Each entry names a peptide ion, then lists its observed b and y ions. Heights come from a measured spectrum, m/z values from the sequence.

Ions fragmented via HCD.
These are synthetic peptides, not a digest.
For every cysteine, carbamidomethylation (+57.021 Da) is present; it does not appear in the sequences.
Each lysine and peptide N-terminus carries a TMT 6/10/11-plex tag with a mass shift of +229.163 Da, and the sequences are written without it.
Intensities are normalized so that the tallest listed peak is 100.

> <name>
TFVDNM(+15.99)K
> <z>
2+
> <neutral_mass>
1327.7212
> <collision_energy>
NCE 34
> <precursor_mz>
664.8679
| mz | Int. | annotation |
| --- | --- | --- |
| 331.2179 | 49 | b1 |
| 376.2757 | 41 | y1 |
| 478.2863 | 37 | b2 |
| 523.3112 | 4 | y2 |
| 577.3547 | 31 | b3 |
| 637.3541 | 33 | y3 |
| 692.3817 | 100 | b4 |
| 752.3810 | 13 | y4 |
| 806.4246 | 17 | b5 |
| 851.4494 | 5 | y5 |
| 953.4600 | 3 | b6 |
| 998.5178 | 10 | y6 |
$$$$

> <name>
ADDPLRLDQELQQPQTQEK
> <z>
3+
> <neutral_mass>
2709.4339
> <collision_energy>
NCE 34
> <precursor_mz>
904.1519
| mz | Int. | annotation |
| --- | --- | --- |
| 376.2757 | 27 | y1 |
| 416.2343 | 18 | b2 |
| 480.2716 | 15 | y6(2+) |
| 505.3183 | 12 | y2 |
| 531.2612 | 100 | b3 |
| 563.3087 | 38 | b8(2+) |
| 633.3769 | 10 | y3 |
| 691.8593 | 18 | b10(2+) |
| 734.4246 | 24 | y4 |
| 748.4013 | 14 | b11(2+) |
| 812.4306 | 27 | b12(2+) |
| 862.4832 | 20 | y5 |
| 876.4599 | 41 | b13(2+) |
| 959.5359 | 68 | y6 |
| 989.0156 | 4 | b15(2+) |
| 1087.5945 | 6 | y7 |
| 1090.5973 | 64 | y16(2+) |
| 1125.6101 | 4 | b8 |
| 1751.9126 | 5 | b13 |
$$$$

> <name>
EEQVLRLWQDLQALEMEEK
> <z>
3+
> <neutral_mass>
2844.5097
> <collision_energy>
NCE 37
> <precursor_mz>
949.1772
| mz | Int. | annotation |
| --- | --- | --- |
| 253.1628 | 9 | y2(2+) |
| 359.2128 | 21 | b1 |
| 376.2757 | 100 | y1 |
| 488.2554 | 17 | b2 |
| 492.7874 | 13 | b6(2+) |
| 505.3183 | 34 | y2 |
| 616.3140 | 26 | b3 |
| 634.3609 | 30 | y3 |
| 706.3984 | 8 | b9(2+) |
| 715.3824 | 32 | b4 |
| 763.9119 | 66 | b10(2+) |
| 765.4014 | 43 | y4 |
| 820.4539 | 17 | b11(2+) |
| 828.4664 | 17 | b5 |
| 884.4832 | 26 | b12(2+) |
| 894.4440 | 26 | y5 |
| 920.0018 | 21 | b13(2+) |
| 976.5438 | 6 | b14(2+) |
| 984.5676 | 9 | b6 |
| 1007.5281 | 15 | y6 |
| 1041.0651 | 11 | b15(2+) |
| 1078.5652 | 19 | y7 |
| 1097.6516 | 17 | b7 |
| 1206.6238 | 8 | y8 |
| 1319.7078 | 15 | y9 |
| 1526.8164 | 13 | b10 |
$$$$

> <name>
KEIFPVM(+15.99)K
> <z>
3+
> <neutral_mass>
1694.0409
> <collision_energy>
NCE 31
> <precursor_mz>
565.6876
| mz | Int. | annotation |
| --- | --- | --- |
| 294.2177 | 4 | b1(2+) |
| 311.6934 | 2 | y3(2+) |
| 358.7390 | 42 | b2(2+) |
| 360.2198 | 24 | y4(2+) |
| 376.2757 | 9 | y1 |
| 415.2810 | 60 | b3(2+) |
| 433.7540 | 6 | y5(2+) |
| 488.8152 | 100 | b4(2+) |
| 523.3112 | 14 | y2 |
| 537.3416 | 12 | b5(2+) |
| 586.8758 | 17 | b6(2+) |
| 622.3796 | 6 | y3 |
| 660.3935 | 3 | b7(2+) |
| 716.4707 | 6 | b2 |
| 719.4323 | 33 | y4 |
| 829.5547 | 10 | b3 |
| 866.5007 | 10 | y5 |
| 976.6232 | 21 | b4 |
| 979.5848 | 2 | y6 |
| 1172.7444 | 2 | b6 |
$$$$

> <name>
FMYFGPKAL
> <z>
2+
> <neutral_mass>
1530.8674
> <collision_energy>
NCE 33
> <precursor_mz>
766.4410
| mz | Int. | annotation |
| --- | --- | --- |
| 377.2386 | 97 | b1 |
| 508.2791 | 68 | b2 |
| 657.4497 | 51 | y4 |
| 665.3751 | 91 | b7(2+) |
| 671.3424 | 79 | b3 |
| 700.8937 | 92 | b8(2+) |
| 714.4711 | 100 | y5 |
| 818.4108 | 60 | b4 |
| 861.5396 | 68 | y6 |
| 875.4323 | 37 | b5 |
| 1024.6029 | 55 | y7 |
| 1155.6433 | 54 | y8 |
$$$$

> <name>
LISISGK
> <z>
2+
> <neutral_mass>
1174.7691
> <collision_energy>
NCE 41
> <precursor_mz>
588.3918
| mz | Int. | annotation |
| --- | --- | --- |
| 343.2543 | 100 | b1 |
| 376.2757 | 15 | y1 |
| 433.2972 | 27 | y2 |
| 456.3383 | 43 | b2 |
| 520.3292 | 58 | y3 |
| 543.3704 | 51 | b3 |
| 633.4133 | 21 | y4 |
| 656.4544 | 16 | b4 |
| 720.4453 | 55 | y5 |
| 743.4865 | 11 | b5 |
| 800.5079 | 3 | b6 |
| 833.5294 | 37 | y6 |
$$$$